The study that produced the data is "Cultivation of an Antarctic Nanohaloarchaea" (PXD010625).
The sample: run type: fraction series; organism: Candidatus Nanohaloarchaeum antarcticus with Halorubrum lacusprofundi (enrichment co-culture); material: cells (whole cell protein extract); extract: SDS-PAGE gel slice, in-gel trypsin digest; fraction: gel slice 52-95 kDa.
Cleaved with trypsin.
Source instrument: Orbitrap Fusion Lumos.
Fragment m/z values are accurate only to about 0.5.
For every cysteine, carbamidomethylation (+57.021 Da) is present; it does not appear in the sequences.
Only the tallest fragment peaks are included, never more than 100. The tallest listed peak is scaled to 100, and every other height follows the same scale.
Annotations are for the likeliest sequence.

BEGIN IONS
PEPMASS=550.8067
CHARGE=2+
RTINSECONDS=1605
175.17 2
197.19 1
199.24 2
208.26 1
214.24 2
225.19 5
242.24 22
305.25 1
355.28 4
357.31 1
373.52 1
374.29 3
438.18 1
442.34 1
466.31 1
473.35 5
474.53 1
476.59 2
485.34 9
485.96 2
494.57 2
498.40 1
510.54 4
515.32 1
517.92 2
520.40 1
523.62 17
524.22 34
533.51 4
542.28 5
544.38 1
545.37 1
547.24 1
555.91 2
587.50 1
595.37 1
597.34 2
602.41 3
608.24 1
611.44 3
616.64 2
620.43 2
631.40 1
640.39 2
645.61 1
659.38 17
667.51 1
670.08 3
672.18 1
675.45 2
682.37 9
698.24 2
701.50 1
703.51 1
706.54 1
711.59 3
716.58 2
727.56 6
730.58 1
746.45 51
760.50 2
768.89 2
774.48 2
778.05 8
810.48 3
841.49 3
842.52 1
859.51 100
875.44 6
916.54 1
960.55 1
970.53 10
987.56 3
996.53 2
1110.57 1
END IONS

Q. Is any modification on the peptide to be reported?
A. No, none.

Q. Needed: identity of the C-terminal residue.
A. Arginine [R].

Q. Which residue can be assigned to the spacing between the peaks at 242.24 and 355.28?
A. Here the gap is 113.04, a match for leucine or isoleucine (L/I) with its residue mass of 113.08.

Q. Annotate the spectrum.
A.
| m/z | ion |
|---|---|
| 859.51 | y8 |
| 746.45 | y7 |
| 242.24 | b2 |
| 659.38 | y6 |
| 970.53 | y9-NH3 |
| 485.34 | y9-H2O++ |
| 727.56 | b7 |
| 225.19 | b2-NH3 |
| 473.35 | y4 |
| 355.28 | b3 |
| 987.56 | y9 |
| 841.49 | y8-H2O |
| 602.41 | y5 |
| 374.29 | y3 |
| 611.44 | b6-NH3 |
| 494.57 | y9++ |
| 474.53 | y4 isotope |

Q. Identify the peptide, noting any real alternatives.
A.
- LQLSGEVQAR | very strong

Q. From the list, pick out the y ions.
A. y3, y4, y5, y6, y7, y8 and y9.

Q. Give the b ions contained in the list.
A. b2, b3 and b7.